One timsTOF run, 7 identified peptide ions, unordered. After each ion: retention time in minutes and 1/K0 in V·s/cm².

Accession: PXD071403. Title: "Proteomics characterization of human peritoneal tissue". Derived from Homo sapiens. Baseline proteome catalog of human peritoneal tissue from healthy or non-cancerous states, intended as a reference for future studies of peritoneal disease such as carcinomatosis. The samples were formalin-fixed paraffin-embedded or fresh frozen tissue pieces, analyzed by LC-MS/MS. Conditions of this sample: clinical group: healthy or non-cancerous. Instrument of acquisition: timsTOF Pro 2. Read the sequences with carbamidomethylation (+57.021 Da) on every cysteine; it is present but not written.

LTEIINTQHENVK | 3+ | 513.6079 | 12.6 min | 0.797
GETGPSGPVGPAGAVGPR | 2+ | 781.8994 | 13.1 min | 0.994
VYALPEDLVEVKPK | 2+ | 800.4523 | 41.8 min | 1.095
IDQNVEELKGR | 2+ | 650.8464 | 9.3 min | 0.951
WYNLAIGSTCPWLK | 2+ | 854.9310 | 35.7 min | 1.064
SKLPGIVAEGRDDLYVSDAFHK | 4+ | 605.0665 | 26.0 min | 0.884
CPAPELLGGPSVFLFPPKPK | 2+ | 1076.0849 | 42.1 min | 1.241